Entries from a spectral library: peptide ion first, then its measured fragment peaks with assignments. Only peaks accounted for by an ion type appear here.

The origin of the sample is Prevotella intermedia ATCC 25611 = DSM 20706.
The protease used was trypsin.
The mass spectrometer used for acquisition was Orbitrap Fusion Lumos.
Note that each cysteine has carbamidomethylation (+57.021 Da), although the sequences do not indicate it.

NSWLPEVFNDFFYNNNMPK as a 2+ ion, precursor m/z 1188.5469
  120.080  6.5 (imm. F)
  129.102  9.9 (y1-H2O)
  136.076  10.0 (imm. Y)
  147.113  10.2 (y1)
  159.092  100.0 (imm. W)
  199.107  9.4 (int. PE-CO)
  202.082  16.3 (b2)
  226.155  6.9 (y2-H2O)
  227.102  30.2 (int. PE)
  244.166  31.6 (y2)
  326.172  21.1 (int. PEV)
  343.138  6.3 (int. NNN)
  370.152  24.4 (b3-H2O)
  371.133  6.2 (b3-NH3)
  388.162  86.4 (b3)
  473.237  5.8 (int. PEVF)
  702.308  12.2 (y11++)
  717.336  17.7 (y6)
  880.396  13.0 (y7)
  1174.537  12.8 (y9)
  1403.593  7.7 (y11)
  1550.680  10.2 (y12)
  1875.834  17.1 (y15)
Match confidence: probable, 90%

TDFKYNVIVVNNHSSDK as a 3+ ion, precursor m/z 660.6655
  110.071  8.5 (imm. H)
  120.080  15.3 (imm. F)
  129.102  38.5 (y1-H2O)
  130.086  8.7 (y1-NH3)
  136.075  10.9 (imm. Y)
  147.112  18.2 (y1)
  189.087  9.0 (a2)
  214.118  5.8 (int. NV)
  217.082  21.7 (b2)
  276.171  10.0 (int. FK)
  278.114  19.0 (int. YN)
  349.172  6.1 (y3)
  364.150  5.3 (b3)
  376.666  5.2 (b6-NH3++)
  377.181  13.8 (int. YNV)
  401.178  8.2 (y7++)
  434.714  8.5 (b7++)
  436.204  19.3 (y4)
  450.712  13.5 (y8++)
  492.246  5.4 (b4)
  500.246  11.1 (y9++)
  505.277  7.9 (int. KYNV)
  573.263  21.5 (y5)
  655.314  9.2 (b5)
  687.306  17.4 (y6)
  744.878  5.8 (y13++)
  769.352  45.6 (b6)
  784.323  12.1 (y7-NH3)
  801.349  60.4 (y7)
  840.425  8.3 (a7)
  850.411  7.1 (b7-H2O)
  851.396  10.5 (b7-NH3)
  868.420  100.0 (b7)
  883.395  11.5 (y8-NH3)
  900.416  69.6 (y8)
  964.474  6.1 (b8-NH3)
  981.499  26.4 (b8)
  999.485  79.7 (y9)
  1080.574  8.0 (b9)
  1112.569  22.3 (y10)
Match confidence: confident, 99%

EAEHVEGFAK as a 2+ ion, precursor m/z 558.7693
  84.080  19.0 (imm. K-NH3)
  102.055  10.8 (a1)
  110.071  24.5 (imm. H)
  120.080  14.5 (imm. F)
  129.102  100.0 (y1-H2O)
  130.086  38.1 (y1-NH3)
  147.113  59.7 (y1)
  173.092  17.4 (a2)
  183.076  8.5 (b2-H2O)
  200.139  7.2 (y2-H2O)
  201.087  14.5 (b2)
  218.150  21.4 (y2)
  267.109  8.8 (int. EH)
  394.209  34.2 (y7++)
  422.240  19.7 (y4)
  449.179  24.6 (b4-H2O)
  449.724  13.3 (y8-H2O++)
  458.729  11.0 (y8++)
  467.189  16.9 (b4)
  494.250  9.3 (y9++)
  548.247  13.7 (b5-H2O)
  549.766  59.4 (prec-H2O++)
  551.283  26.6 (y5)
  566.256  8.2 (b5)
  650.352  38.4 (y6)
  677.289  9.8 (b6-H2O)
  695.302  7.8 (b6)
  734.312  17.0 (b7-H2O)
  752.323  12.0 (b7)
  787.411  24.7 (y7)
  881.379  10.0 (b8-H2O)
  899.388  9.4 (b8)
  952.419  7.2 (b9-H2O)
  970.427  9.7 (b9)
Match confidence: confident, 99%